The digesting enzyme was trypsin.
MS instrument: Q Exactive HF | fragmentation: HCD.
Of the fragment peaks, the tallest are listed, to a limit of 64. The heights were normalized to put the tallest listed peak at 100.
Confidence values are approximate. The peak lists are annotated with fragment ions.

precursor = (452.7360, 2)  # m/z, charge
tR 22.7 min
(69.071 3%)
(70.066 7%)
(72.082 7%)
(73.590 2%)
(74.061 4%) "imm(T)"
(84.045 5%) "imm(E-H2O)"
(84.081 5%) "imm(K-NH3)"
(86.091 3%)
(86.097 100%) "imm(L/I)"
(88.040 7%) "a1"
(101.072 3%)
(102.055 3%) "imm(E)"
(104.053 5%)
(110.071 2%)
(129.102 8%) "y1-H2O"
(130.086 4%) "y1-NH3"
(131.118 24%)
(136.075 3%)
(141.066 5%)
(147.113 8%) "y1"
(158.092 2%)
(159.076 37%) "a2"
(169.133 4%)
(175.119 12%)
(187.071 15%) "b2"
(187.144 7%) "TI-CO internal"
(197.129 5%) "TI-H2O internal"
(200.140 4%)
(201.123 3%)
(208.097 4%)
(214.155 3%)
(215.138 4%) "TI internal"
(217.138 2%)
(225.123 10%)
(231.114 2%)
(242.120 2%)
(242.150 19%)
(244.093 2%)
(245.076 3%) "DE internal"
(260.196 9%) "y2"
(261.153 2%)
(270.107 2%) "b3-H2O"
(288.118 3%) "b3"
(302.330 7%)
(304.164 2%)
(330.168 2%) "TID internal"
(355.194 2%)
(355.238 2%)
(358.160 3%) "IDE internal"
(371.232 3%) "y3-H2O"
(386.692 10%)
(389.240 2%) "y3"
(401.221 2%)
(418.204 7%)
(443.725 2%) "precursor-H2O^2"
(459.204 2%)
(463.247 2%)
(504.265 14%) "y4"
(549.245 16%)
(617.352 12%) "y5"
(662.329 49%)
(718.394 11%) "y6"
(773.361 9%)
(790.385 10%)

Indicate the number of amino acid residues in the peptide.
A total of 8 residues.

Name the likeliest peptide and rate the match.
DATIDELK
Confidence: very high, 99%

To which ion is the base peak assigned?
It is imm(L/I) at m/z 86.097: the immonium ion of leucine or isoleucine.